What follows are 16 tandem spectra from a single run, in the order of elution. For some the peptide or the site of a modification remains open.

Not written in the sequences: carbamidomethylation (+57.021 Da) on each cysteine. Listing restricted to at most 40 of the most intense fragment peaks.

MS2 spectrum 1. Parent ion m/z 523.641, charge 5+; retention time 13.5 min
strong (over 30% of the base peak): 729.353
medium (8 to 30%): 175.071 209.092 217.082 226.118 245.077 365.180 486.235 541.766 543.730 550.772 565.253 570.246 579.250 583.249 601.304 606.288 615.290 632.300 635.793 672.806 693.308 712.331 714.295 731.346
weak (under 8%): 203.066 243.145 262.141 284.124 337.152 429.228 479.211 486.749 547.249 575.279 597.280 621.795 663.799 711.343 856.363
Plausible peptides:
1) DSVM[Oxidation]HQKDEALDEENKPGGQQDK (prob. 99%)
Modifications: oxidation on M4 | Theoretical neutral mass: 2613.1613 Da | Intensity explained: 78% | Bond coverage: 13 of 22 | Measured neutral mass: 2613.169 Da
Matched peaks: 175.07: a2 | 203.07: b2 | 217.08: internal-DE-28 | 243.15: internal-NK | 245.08: internal-DE | 262.14: y2 | 284.12: b3-18 | 365.18: y7^2 | 429.23: y8^2 | 479.21: b8^2 | 541.77: y10-18^2 | 543.73: b9^2 | 550.77: y10^2 | 570.25: b10-18^2 | 575.28: y5 | 579.25: b10^2 | 583.25: internal-PGGQQD | 606.29: y11-18^2 | 615.29: y11^2 | 632.30: y6 | 635.79: b11^2 | 663.80: y12-18^2 | 672.81: y12^2 | 693.31: b12^2 | 711.34: y7-18 | 712.33: y7-17 | 714.30: b6 | 729.35: y7

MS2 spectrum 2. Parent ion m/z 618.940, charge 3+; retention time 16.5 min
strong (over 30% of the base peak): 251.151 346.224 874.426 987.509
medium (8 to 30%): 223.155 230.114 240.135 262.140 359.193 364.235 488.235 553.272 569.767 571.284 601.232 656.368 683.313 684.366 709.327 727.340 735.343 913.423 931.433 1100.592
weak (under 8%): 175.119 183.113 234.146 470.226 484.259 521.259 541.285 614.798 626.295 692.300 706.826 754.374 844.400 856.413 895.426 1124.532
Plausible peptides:
1) TRPESICSVTSS[Phospho]GHEK (prob. 45%)
2) TRPESICSVTS[Phospho]SGHEK (prob. 35%)
3) TRPESICSVT[Phospho]SSGHEK (prob. 10%)
Measured neutral mass: 1853.798 Da
Matched peaks, assuming the first: 484.26: b4 | 553.27: b5-18 | 571.28: b5 | 626.30: y6-98 | 684.37: b6 | 727.34: y7-98 | 844.40: b7 | 913.42: b8-18 | 931.43: b8
Probable second peptide in the scan: HLIPAANTGESK, 2+, precursor 619.33. Ions: 234.15: y2 | 251.15: b2 | 364.24: b3 | 521.26: y5 | 874.43: y9 | 987.51: y10 | 1100.59: y11

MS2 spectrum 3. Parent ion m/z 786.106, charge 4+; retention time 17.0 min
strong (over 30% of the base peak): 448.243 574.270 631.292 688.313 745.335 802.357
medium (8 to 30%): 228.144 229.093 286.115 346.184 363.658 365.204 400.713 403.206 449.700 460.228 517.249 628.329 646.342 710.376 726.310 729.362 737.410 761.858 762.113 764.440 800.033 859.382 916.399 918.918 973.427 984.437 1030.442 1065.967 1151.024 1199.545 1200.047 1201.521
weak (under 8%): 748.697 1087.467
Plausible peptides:
1) RAHT[Phospho]PTPGIYMGRPTHSGGGGGGGGGGGGGGGGGGR (prob. 95%)
Modifications: phosphorylation on T4 | Theoretical neutral mass: 3140.3857 Da | Intensity explained: 85% | Bond coverage: 22 of 35 | Measured neutral mass: 3140.395 Da
Matched peaks: 228.14: b2 | 229.09: internal-GGGG | 346.18: y4 | 363.66: b6-18^2 | 365.20: b3 | 400.71: b8-98^2 | 403.21: y5 | 448.24: b4-98 | 449.70: b8^2 | 460.23: y6 | 517.25: y7 | 574.27: y8 | 631.29: y9 | 646.34: b6-98 | 688.31: y10 | 726.31: b6-18 | 745.34: y11 | 800.03: y30^3 | 802.36: y12 | 859.38: y13 | 916.40: y14 | 918.92: y25^2 | 973.43: y15 | 984.44: y26^2 | 1030.44: y16 | 1065.97: y27^2 | 1087.47: y17 | 1151.02: y29^2 | 1199.55: y30^2 | 1200.05: y30^2 iso1

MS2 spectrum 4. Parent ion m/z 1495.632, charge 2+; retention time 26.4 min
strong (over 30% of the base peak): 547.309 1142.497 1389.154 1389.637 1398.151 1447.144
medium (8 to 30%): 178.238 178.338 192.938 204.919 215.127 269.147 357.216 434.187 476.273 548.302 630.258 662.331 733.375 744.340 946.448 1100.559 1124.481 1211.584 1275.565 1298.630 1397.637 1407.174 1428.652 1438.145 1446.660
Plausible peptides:
1) KAEGAGTEEEGT[Phospho]PKES[Phospho]EPQAAADATEVK (prob. 85%)
2) KAEGAGT[Phospho]EEEGTPKES[Phospho]EPQAAADATEVK (prob. 5%)
Modifications: phosphorylation on T12 and phosphorylation on S16 | Theoretical neutral mass: 2989.2479 Da | Intensity explained: 34% | Bond coverage: 5 of 27 | Measured neutral mass: 2989.249 Da
Matched peaks, assuming the first: 357.22: y3-18 | 476.27: y4 | 547.31: y5 | 662.33: y6 | 733.38: y7 | 1100.56: y11 | 1142.50: b12-98 | 1211.58: y12-18 | 1298.63: y13-98 | 1446.66: prec-98^2

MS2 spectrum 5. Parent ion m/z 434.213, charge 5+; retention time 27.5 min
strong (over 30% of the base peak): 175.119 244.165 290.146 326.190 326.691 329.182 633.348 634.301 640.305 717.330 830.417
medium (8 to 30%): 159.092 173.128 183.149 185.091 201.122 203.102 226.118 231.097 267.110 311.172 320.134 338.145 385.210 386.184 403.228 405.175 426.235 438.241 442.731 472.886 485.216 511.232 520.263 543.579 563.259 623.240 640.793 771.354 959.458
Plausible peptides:
1) LSQPLPDHHEELHAEQMR (prob. 99%)
Modifications: none | Theoretical neutral mass: 2166.0276 Da | Intensity explained: 48% | Bond coverage: 12 of 17 | Measured neutral mass: 2166.029 Da
Matched peaks: 173.13: a2 | 175.12: y1 | 201.12: b2 | 226.12: internal-QP | 267.11: internal-HE | 311.17: b3-18 | 320.13: internal-HAE-18 | 329.18: b3 | 338.15: internal-HAE | 386.18: y6^2 | 426.24: b4 | 442.73: y7^2 | 472.89: y11^3 | 511.23: y12^3 | 543.58: y13^3 | 563.26: y4 | 634.30: y5 | 640.31: y10^2 | 771.35: y6

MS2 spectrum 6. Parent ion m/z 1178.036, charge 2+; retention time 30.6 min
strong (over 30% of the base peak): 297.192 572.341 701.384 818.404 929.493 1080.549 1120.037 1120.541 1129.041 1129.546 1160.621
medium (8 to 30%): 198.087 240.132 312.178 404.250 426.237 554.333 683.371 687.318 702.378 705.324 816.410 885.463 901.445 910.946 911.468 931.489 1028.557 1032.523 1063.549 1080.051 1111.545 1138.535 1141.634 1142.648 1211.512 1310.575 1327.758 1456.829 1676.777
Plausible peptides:
1) GSAEGSS[Phospho]DEEGKLVIDEPAKEK (prob. 40%)
2) GS[Phospho]AEGSSDEEGKLVIDEPAKEK (prob. 25%)
3) GSAEGS[Phospho]SDEEGKLVIDEPAKEK (prob. 25%)
Measured neutral mass: 2354.057 Da
Matched peaks, assuming the first: 198.09: b3-18 | 297.19: internal-PAK | 404.25: y3 | 426.24: internal-EPAK | 554.33: y5-18 | 572.34: y5 | 683.37: y6-18 | 701.38: y6 | 816.41: y7 | 929.49: y8 | 1028.56: y9 | 1129.04: prec-98^2 | 1129.55: prec-98^2 iso1

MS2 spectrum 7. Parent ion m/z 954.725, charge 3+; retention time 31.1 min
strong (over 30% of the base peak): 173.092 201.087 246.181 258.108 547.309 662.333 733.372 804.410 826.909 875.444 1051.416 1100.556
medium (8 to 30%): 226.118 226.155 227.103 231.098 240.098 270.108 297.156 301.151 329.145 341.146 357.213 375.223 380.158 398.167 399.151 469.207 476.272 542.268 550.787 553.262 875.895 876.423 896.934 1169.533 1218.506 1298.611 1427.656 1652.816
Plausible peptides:
1) AEGAGT[Phospho]EEEGTPKES[Phospho]EPQAAADATEVK (prob. 55%)
2) AEGAGTEEEGT[Phospho]PKES[Phospho]EPQAAADATEVK (prob. 45%)
Measured neutral mass: 2861.153 Da
Matched peaks, assuming the first: 173.09: a2 | 201.09: b2 | 226.12: internal-PQ | 226.16: internal-PK | 227.10: internal-EP | 231.10: internal-TE | 240.10: b3-18 | 246.18: y2 | 258.11: b3 | 297.16: internal-PQA | 301.15: a4 | 329.15: b4 | 357.21: y3-18 | 375.22: y3 | 469.21: b6-98 | 476.27: y4 | 542.27: y11-17^2 | 547.31: y5 | 550.79: y11^2 | 662.33: y6 | 733.37: y7 | 804.41: y8 | 826.91: y16-98^2 | 875.44: y9 | 875.90: y16^2 | 1100.56: y11 | 1298.61: y13-98 | 1427.66: y14-98 | 1652.82: y16-98

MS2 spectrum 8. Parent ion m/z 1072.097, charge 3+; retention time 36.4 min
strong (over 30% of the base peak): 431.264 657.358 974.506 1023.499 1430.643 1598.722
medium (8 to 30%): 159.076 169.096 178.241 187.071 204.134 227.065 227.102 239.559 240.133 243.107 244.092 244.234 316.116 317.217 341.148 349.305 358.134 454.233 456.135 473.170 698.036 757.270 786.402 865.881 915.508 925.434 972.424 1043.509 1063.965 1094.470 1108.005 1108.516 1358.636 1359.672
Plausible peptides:
1) GGQDDDDAET[Phospho]GLTEGEGEGEEEKEPENLGK (prob. 45%)
2) GGQDDDDAETGLT[Phospho]EGEGEGEEEKEPENLGK (prob. 40%)
Measured neutral mass: 3213.269 Da
Matched peaks, assuming the first: 204.13: y2 | 243.11: b3 | 244.09: internal-GEG | 316.12: internal-DAE | 317.22: y3 | 358.13: b4 | 431.26: y4 | 456.14: b5-17 | 473.17: b5 | 657.36: y6 | 786.40: y7 | 865.88: y16^2 | 972.42: y18-17^2 | 1358.64: y12

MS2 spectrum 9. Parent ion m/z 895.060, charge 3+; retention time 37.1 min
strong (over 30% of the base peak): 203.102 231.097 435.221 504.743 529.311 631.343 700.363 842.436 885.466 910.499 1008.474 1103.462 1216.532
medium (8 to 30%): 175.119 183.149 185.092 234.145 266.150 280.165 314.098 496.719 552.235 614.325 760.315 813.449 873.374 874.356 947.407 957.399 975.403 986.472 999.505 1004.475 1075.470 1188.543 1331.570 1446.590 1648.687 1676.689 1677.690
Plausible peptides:
1) DSAQKDDM[Oxidation]IFEDCGNVPSEPKER (prob. 60%)
Measured neutral mass: 2682.158 Da
Matched peaks: 175.12: y1 | 529.31: y4 | 760.32: b7 | 842.44: y7

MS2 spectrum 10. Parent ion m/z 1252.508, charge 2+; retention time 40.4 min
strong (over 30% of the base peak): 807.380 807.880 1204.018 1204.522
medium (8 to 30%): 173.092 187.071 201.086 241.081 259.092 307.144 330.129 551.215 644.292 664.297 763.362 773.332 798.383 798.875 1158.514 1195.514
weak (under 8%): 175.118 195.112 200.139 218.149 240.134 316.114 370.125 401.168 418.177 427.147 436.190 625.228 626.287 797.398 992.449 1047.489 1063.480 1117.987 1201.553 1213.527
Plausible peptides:
1) ESNSNQCVYAAHNS[Phospho]VVIDECK (prob. 70%)
2) ES[Phospho]NSNQCVYAAHNSVVIDECK (prob. 10%)
3) ESNS[Phospho]NQCVYAAHNSVVIDECK (prob. 5%)
Measured neutral mass: 2503.001 Da
Matched peaks, assuming the first: 307.14: y2 | 418.18: y3-18 | 436.19: y3 | 551.22: y4 | 664.30: y5 | 763.36: y6

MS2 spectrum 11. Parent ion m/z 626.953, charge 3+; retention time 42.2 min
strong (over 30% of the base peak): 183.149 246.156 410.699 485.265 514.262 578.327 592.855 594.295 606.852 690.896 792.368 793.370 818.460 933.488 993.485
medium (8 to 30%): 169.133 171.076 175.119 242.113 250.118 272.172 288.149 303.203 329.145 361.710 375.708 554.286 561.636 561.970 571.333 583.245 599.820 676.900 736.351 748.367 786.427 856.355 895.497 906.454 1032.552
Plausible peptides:
1) RMS[Phospho]KS[Phospho]PVDSSVLEGVK (prob. 90%)
Modifications: phosphorylation on S3 and phosphorylation on S5 | Theoretical neutral mass: 1877.8359 Da | Intensity explained: 26% | Bond coverage: 6 of 15 | Measured neutral mass: 1877.837 Da
Matched peaks: 288.15: b2 | 303.20: y3 | 485.27: b4-98 | 583.25: b4 | 594.30: prec-98^3 | 599.82: y12-98^2 | 818.46: y8 | 933.49: y9 | 1032.55: y10

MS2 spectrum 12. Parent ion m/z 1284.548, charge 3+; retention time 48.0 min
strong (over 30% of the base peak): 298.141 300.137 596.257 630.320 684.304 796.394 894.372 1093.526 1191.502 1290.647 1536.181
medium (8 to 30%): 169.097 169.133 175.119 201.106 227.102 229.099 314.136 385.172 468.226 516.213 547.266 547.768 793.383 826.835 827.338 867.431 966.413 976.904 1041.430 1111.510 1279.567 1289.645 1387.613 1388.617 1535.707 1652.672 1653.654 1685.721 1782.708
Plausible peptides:
1) TDPAPMAPPPRGEEEEEEEEDEPVPEAPS[Phospho]PTQER (prob. 90%)
Modifications: phosphorylation on S29 | Theoretical neutral mass: 3850.6041 Da | Intensity explained: 77% | Bond coverage: 9 of 33 | Measured neutral mass: 3850.622 Da
Matched peaks: 169.10: internal-PA | 175.12: y1 | 201.11: internal-PM-28 | 227.10: internal-EP | 229.10: internal-PM | 298.14: internal-PEA | 300.14: internal-APM | 314.14: b3 | 385.17: b4 | 468.23: internal-PAPMA | 547.27: y10-98^2 | 547.77: y10-98^2 iso1 | 596.26: y10^2 | 630.32: y5 | 684.30: b7 | 796.39: y7-98 | 867.43: y8-98 | 894.37: y7 | 1093.53: y10-98 | 1191.50: y10 | 1289.65: y12-98 | 1290.65: y12-98 iso1 | 1387.61: y12 | 1388.62: y12 iso1 | 1685.72: y29^2

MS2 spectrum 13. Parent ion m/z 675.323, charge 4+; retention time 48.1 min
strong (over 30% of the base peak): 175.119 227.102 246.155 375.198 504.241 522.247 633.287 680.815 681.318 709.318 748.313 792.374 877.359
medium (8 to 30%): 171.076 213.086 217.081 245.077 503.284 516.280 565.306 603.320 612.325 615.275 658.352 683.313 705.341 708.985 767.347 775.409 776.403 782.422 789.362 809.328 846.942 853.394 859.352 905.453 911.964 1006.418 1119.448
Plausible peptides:
1) ETIKENIKEHLLDEEEDEEEAR (prob. 90%)
Modifications: none | Theoretical neutral mass: 2697.2617 Da | Intensity explained: 44% | Bond coverage: 9 of 21 | Measured neutral mass: 2697.263 Da
Matched peaks: 175.12: y1 | 213.09: b2-18 | 217.08: internal-DE-28 | 245.08: internal-DE | 246.16: y2 | 375.20: y3 | 504.24: y4 | 603.32: b10-17^2 | 615.28: y5-18 | 633.29: y5 | 748.31: y6 | 782.42: b13^2 | 846.94: b14^2 | 859.35: y7-18 | 877.36: y7

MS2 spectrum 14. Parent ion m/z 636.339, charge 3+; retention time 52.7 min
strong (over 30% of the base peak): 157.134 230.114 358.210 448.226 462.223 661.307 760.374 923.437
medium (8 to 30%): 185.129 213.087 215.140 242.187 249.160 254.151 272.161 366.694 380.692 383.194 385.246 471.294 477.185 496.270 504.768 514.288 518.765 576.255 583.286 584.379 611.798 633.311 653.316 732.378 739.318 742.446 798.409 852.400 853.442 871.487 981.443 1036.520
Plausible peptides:
1) SAMRAVAALLT[Phospho]NPEVRK (prob. 60%)
Measured neutral mass: 1905.995 Da
Matched peaks: 462.22: y7^2 | 518.77: y8^2 | 583.29: b11^2 | 871.49: b9 | 923.44: y7 | 1036.52: y8

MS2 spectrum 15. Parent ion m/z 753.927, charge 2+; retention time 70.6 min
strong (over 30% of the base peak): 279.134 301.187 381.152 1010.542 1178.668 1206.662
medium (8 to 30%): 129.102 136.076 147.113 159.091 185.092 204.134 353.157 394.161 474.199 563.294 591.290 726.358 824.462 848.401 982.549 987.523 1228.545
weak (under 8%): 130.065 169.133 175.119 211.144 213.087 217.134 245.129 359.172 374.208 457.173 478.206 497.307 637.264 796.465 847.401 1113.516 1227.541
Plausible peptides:
1) DRGPVVSLWPVPGK (prob. 90%)
Modifications: none | Theoretical neutral mass: 1505.8354 Da | Intensity explained: 49% | Bond coverage: 6 of 13 | Measured neutral mass: 1505.839 Da
Matched peaks: 129.10: y1-18 | 147.11: y1 | 159.09: immonium W | 204.13: y2 | 301.19: y3 | 497.31: y5 | 796.47: y7 | 824.46: b8 | 982.55: a9 | 1010.54: b9 | 1178.67: a11 | 1206.66: b11
Probable second peptide in the scan: DAGHPLYPFNDPY, 2+, precursor 753.34. Ions: 279.13: y2 | 381.15: b4 | 394.16: y3 | 478.21: b5 | 591.29: b6 | 1227.54: b11

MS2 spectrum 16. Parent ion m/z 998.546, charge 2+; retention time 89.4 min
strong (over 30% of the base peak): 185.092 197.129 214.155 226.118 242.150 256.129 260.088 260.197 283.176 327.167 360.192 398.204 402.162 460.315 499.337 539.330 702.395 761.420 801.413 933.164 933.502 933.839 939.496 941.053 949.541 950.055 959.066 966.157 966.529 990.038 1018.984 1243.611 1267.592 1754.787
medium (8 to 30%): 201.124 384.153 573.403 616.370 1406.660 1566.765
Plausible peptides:
1) QILS[Phospho]ADLRSPVYLTVLK (prob. 55%)
2) QILSADLRS[Phospho]PVYLTVLK (prob. 30%)
3) QILSADLRSPVY[Phospho]LTVLK (prob. 5%)
Measured neutral mass: 1995.077 Da
Matched peaks, assuming the first: 214.16: a2 | 242.15: b2 | 260.20: y2 | 360.19: internal-PVY | 460.32: y4 | 573.40: y5 | 949.54: prec-98^2 | 966.53: b9-98 | 990.04: prec-17^2 | 1243.61: b11-17 | 1406.66: b12-17
Probable second peptide in the scan: SGDAAIVDMVPGKPMCVESFSDYPPLGR, 3+, precursor 999.14. Ions: 260.09: b3 | 402.16: b5 | 539.33: y5 | 702.40: y6 | 1267.59: y11 | 1754.79: y15

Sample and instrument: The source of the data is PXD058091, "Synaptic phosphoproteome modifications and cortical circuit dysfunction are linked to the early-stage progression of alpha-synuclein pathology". The sample was prepared from Mus musculus. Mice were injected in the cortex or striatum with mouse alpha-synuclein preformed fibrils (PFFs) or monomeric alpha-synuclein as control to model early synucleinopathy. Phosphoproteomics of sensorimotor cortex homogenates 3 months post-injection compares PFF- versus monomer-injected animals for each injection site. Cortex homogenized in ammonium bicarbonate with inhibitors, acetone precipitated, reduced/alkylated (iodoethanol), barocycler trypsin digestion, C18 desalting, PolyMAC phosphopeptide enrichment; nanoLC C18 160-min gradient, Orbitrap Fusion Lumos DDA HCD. Experimental condition: strain: C57; material: sensorimotor cortex homogenate; treatment: alpha-synuclein preformed fibrils; time: 3 months post-injection; extract: phosphopeptide enrichment (PolyMAC). Enzymatic digestion was performed using trypsin. Recorded with HCD fragmentation (instrument: Orbitrap Fusion Lumos).